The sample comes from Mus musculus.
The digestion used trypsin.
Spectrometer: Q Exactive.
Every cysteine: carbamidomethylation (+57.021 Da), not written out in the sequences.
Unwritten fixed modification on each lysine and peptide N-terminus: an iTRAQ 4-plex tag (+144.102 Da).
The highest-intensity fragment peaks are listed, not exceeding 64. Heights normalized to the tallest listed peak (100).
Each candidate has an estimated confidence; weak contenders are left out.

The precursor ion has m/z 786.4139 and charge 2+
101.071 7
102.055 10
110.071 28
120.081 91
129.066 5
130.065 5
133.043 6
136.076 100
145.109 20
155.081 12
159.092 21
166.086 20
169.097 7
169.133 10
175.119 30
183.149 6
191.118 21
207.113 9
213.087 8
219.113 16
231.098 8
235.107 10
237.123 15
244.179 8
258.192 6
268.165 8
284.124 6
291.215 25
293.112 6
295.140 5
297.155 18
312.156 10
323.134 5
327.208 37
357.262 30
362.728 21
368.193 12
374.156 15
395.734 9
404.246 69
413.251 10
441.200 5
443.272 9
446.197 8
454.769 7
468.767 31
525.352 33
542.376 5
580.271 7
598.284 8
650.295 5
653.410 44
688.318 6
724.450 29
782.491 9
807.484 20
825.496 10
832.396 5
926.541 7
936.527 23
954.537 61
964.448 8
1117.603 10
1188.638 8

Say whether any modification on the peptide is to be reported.
No modification to report.

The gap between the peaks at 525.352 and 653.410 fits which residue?
Measured gap 128.058 versus residue mass 128.059: a match to glutamine (Q).

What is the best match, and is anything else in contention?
{"VLPAQATEYAFAF": "confident, 99%"}

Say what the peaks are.
166.09: y1+
237.12: y2+
244.18: b1+
357.26: b2+
525.35: b4+
653.41: b5+
724.45: b6+
825.50: b7+
954.54: b8+
1117.60: b9+
1188.64: b10+
219.11: y2-H2O+
807.48: b7-H2O+
936.53: b8-H2O+
926.54: a8+
169.10: int(PA)
207.11: int(YA-CO)
213.09: int(TE-H2O)
231.10: int(TE)
235.11: int(YA)
293.11: int(EY)
297.16: int(PAQ)
368.19: int(PAQA)
598.28: int(PAQATE)
101.07: immonium Q
102.06: immonium E
120.08: immonium F
136.08: immonium Y
145.11: whole tag